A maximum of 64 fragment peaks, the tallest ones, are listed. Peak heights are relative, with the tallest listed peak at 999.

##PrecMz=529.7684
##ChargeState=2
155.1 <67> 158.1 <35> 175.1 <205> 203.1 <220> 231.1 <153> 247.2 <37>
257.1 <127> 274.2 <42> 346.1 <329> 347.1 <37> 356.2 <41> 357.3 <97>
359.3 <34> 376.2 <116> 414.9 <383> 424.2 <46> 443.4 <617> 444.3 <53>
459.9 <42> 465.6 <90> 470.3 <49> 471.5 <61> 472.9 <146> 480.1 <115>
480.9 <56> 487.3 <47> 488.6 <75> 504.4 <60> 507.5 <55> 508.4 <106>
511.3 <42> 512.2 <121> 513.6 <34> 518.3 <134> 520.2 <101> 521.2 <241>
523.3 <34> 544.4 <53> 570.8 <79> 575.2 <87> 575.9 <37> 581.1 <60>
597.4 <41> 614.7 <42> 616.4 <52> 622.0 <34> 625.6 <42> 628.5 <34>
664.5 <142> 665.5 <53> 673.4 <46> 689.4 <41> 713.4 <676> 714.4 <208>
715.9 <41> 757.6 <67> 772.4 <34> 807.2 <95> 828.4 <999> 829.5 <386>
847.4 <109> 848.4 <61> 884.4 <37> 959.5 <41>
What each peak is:
ion	m/z
y1-17	158.1
y1	175.1
a2	203.1
b2	231.1
b3	346.1
y6^2+	357.3
y3	359.3
y7^2+	414.9
b4	443.4
b4 isotope	444.3
y4-17	470.3
y8^2+	480.1
y4	487.3
y5	616.4
y6	713.4
y6 isotope	714.4
y7	828.4
y7 isotope	829.5
b8	884.4
y8	959.5
Proposed sequence: VMDPEQLAR (99%)
Modifications: none
Calculated monoisotopic mass: 1057.5226 Da
Cleavages seen: 7 of 8
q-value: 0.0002
From protein: S1 motif domain-containing protein (CHLRE_09g403182v5, A0A2K3DF59)
Protein positions: 297-305
Measured neutral mass: 1057.522 Da
Order taken from the database: L7-A8

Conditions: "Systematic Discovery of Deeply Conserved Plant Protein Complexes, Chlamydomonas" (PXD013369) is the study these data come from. The sample was prepared from Chlamydomonas reinhardtii. The sample: run type: fraction series; strain: UTEX 2337 (cell wall-less); material: whole cells; extract: nuclear extract (CelLytic PN kit); method: size exclusion fractionation (BioSep-SEC-s4000), Orbitrap Fusion; fraction: 27. Protease for the digest: trypsin. Fragment masses are of low resolution, good to about 0.5 m/z.